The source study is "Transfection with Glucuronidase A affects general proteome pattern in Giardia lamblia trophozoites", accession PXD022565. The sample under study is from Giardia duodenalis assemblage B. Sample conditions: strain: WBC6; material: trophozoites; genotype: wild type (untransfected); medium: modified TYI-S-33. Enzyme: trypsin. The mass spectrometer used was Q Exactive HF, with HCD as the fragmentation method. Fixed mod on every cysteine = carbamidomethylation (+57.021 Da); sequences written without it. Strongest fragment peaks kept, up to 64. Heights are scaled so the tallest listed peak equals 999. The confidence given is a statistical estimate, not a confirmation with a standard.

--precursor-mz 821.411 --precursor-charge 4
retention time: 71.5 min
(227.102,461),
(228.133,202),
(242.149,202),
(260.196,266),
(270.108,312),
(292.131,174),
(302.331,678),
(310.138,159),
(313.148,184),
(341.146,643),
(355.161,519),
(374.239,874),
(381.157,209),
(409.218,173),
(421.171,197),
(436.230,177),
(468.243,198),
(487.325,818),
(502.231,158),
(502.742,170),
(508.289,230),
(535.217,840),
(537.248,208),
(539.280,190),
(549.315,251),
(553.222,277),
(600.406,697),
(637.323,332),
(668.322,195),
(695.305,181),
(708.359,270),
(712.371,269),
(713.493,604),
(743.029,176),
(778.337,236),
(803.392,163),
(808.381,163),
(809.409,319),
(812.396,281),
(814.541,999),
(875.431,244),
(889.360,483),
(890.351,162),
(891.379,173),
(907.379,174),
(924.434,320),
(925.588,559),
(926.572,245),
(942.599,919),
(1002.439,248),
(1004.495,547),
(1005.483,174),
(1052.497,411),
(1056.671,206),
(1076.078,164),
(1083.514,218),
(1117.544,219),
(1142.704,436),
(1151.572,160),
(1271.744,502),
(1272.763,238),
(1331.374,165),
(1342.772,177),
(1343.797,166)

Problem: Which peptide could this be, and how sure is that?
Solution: LGGHAIYYELGANSNVGGKETVQDTAEVFSR
How sure: good
Other candidates: none

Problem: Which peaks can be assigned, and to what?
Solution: b3 = 228.13; int LGA = 242.15; y3 = 409.22; b5 = 436.23; b9²⁺ = 502.74; y4 = 508.29; b6 = 549.32; y5 = 637.32; y6 = 708.36; b7 = 712.37; y23³⁺ = 803.39; y7 = 809.41; y15²⁺ = 812.40; b8 = 875.43; y8 = 924.43; b9 = 1004.50; y9 = 1052.50; y21²⁺ = 1083.51; b10 = 1117.54; y10 = 1151.57

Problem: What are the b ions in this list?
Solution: b3, b5, b6, b7, b8, b9 and b10.

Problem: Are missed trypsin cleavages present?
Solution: 1 found, after K19.

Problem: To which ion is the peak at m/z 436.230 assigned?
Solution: m/z 436.230 is b5: the first 5 residues (LGGHA), charge 1+.